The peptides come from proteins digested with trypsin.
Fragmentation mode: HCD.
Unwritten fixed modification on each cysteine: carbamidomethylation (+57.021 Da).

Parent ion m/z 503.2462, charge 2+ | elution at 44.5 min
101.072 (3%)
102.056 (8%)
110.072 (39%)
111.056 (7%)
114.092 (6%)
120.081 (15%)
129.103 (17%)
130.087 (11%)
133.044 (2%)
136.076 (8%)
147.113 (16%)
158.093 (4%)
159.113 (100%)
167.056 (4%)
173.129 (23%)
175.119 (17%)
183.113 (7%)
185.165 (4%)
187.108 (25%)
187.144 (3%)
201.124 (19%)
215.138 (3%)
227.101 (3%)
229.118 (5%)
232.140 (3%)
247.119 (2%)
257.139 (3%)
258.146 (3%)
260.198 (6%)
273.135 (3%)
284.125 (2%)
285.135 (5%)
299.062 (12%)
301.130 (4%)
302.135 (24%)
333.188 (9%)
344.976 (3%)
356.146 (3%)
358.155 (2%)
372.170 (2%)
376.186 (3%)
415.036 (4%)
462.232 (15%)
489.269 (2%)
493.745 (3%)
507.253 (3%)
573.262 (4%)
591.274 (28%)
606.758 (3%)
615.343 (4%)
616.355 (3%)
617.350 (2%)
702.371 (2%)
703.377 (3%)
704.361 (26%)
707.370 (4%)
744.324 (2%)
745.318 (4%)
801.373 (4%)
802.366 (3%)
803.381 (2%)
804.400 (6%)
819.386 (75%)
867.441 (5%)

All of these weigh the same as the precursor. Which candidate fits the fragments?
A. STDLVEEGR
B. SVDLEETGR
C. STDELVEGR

SVDLEETGR (B). Matches (b and y ions) = 3 for A, 9 for B and 3 for C.

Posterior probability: 99%
Assigned peaks:
159.11,a2
819.39,y7
591.27,y5
704.36,y6
187.11,b2
302.14,b3
201.12,int. DL-28
175.12,y1
462.23,y4
333.19,y3
102.06,imm. E
229.12,int. DL
158.09,y1-17
573.26,y5-18
801.37,y7-18
232.14,y2
802.37,y7-17
284.13,b3-18